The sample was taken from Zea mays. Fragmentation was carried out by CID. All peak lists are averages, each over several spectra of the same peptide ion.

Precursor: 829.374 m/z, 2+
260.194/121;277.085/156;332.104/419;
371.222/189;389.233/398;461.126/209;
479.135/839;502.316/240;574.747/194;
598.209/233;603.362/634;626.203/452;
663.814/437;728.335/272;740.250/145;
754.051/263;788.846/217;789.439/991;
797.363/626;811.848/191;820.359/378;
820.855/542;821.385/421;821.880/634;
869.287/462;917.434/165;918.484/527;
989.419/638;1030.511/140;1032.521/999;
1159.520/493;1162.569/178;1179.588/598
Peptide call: DSEM(+15.99)FNEWTLELK - 99%
Elemental formula: C73H108N16O26S | Intensity explained: 75% | Bonds covered: 10 of 12 | Order not fixed by the main ion series: D1-S2, L12-K13
Fragment assignments: 260.19 = y2, 389.23 = y3, 502.32 = y4, 603.36 = y5, 789.44 = y6, 918.48 = y7, 1032.52 = y8, 1179.59 = y9, 663.81 = y10 2+, 728.34 = y11 2+, 332.10 = b3, 479.14 = b4, 626.20 = b5, 740.25 = b6, 869.29 = b7, 371.22 = y3-H2O, 1162.57 = y9-NH3, 461.13 = b4-H2O, 598.21 = a5, 797.36 = parent-CH4SO 2+, 820.36 = parent-H2O 2+, 820.86 = parent-NH3 2+, 277.09 = internal EM(+15.99)